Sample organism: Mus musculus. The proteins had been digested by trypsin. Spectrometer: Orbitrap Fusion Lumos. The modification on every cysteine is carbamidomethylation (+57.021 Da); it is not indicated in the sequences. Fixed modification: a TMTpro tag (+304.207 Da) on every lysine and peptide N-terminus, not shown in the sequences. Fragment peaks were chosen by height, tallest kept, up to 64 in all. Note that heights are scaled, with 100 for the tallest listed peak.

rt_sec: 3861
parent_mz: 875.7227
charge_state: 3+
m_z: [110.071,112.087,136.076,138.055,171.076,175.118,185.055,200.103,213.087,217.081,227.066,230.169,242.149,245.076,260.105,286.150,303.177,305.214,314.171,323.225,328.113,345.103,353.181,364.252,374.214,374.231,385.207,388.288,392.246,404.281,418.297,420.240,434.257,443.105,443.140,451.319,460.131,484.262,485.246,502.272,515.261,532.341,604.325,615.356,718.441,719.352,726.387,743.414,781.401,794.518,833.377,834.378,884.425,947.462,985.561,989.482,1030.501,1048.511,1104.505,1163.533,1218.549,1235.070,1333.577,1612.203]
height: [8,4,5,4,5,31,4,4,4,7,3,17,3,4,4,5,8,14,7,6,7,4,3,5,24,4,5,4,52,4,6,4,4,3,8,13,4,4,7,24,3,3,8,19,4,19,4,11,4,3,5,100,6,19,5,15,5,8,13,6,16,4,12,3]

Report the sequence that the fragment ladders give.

The precursor has m/z 875.7227 and charge 3+, which gives a neutral mass of 2624.146 Da.

In the y series, reading runs from the C-terminus and begins at water plus a proton (19.018):
y1 175.118: +156.100 = R
y2 303.177: +128.059 = Q
y3 374.214: +71.037 = A
y4 502.272: +128.058 = Q
y5 615.356: +113.084 = L/I
y6 743.414: +128.058 = Q
y8 989.482: +246.068 = a gap that could be D + M
y9 1104.505: +115.023 = D
y10 1218.549: +114.044 = N
y11 1333.577: +115.028 = D
MH+ exceeds the last y ion by 1291.58, corresponding to residues not identified by this step

b ions read from the N-terminal end; the starting point is a proton (1.007):
b1 392.246: +391.239 = S with the terminal +304.21
b3 604.325: +212.079 = a gap that could be D + P
b4 719.352: +115.027 = D
b5 834.378: +115.026 = D
b6 947.462: +113.084 = L/I
b7 1048.511: +101.049 = T
b8 1163.533: +115.022 = D

Across the two ladders, b 1163.533 to the complement of y 1333.577: 129.05 = E

Combined: S<gap 212.079>DDLTDEDND<gap 246.068>QLQAQR. These steps give only the mass of each gap. Each L may be isoleucine.

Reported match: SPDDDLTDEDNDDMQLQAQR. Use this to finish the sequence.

The gap of 212.079 is PD, calculated 212.080.
The gap of 246.068 is DM, calculated 246.067.
Its calculated mass is 2624.147 Da, and the precursor gives 2624.146.

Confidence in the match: firm, 99%
Peak identities:
m/z 175.118: y1
m/z 303.177: y2
m/z 374.214: y3
m/z 502.272: y4
m/z 615.356: y5
m/z 743.414: y6
m/z 989.482: y8
m/z 1104.505: y9
m/z 1218.549: y10
m/z 1333.577: y11
m/z 392.246: b1
m/z 604.325: b3
m/z 719.352: b4
m/z 834.378: b5
m/z 947.462: b6
m/z 1048.511: b7
m/z 1163.533: b8
m/z 286.150: y2-NH3
m/z 484.262: y4-H2O
m/z 485.246: y4-NH3
m/z 726.387: y6-NH3
m/z 1030.501: b7-H2O
m/z 364.252: a1
m/z 200.103: int QA
m/z 213.087: int PD
m/z 217.081: int TD
m/z 227.066: int DE-H2O
m/z 242.149: int QL
m/z 245.076: int DE
m/z 260.105: int MQ
m/z 328.113: int PDD
m/z 345.103: int DND
m/z 443.140: int PDDD
m/z 460.131: int DNDD
m/z 112.087: immonium R-NH3
m/z 305.214: intact tag